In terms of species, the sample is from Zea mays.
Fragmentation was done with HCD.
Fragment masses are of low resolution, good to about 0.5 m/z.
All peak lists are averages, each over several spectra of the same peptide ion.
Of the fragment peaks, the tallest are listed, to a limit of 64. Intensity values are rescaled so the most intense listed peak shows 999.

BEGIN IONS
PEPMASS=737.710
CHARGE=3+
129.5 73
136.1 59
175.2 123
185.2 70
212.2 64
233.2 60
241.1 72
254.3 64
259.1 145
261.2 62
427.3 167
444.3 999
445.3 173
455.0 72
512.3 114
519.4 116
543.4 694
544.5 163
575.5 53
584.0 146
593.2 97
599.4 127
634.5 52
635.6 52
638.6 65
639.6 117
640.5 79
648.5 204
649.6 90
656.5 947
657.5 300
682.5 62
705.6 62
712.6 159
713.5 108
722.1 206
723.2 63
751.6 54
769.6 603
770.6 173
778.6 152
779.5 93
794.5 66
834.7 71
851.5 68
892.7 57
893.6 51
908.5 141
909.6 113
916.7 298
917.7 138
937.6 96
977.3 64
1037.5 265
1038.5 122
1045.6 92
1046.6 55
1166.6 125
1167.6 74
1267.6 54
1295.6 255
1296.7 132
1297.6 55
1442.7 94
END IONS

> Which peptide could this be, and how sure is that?
GSNPRPNAGGEEEFLLVPATR, probability 99%

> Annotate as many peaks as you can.
175.2 = y1, 444.3 = y4, 543.4 = y5, 656.5 = y6, 769.6 = y7, 916.7 = y8, 1045.6 = y9, 977.3 = y18²⁺, 259.1 = b3, 512.3 = b5, 794.5 = b8, 851.5 = b9, 908.5 = b10, 455.0 = b10²⁺, 1037.5 = b11, 519.4 = b11²⁺, 1166.6 = b12, 584.0 = b12²⁺, 1295.6 = b13, 648.5 = b13²⁺, 1442.7 = b14, 722.1 = b14²⁺, 778.6 = b15²⁺, 427.3 = y4-NH3, 638.6 = y6-H2O, 751.6 = y7-H2O, 241.1 = b3-H2O, 445.3 = y4 isotope, 544.5 = y5 isotope, 657.5 = y6 isotope, 770.6 = y7 isotope, 917.7 = y8 isotope, 1038.5 = b11 isotope, 1046.6 = y9 isotope, 1167.6 = b12 isotope, 1296.7 = b13 isotope

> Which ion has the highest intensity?
m/z 444.3 = y4; the last 4 residues (PATR), charge 1+.

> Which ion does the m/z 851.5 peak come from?
The ion at m/z 851.5 is b9, corresponding to the first 9 residues (GSNPRPNAG), charge 1+.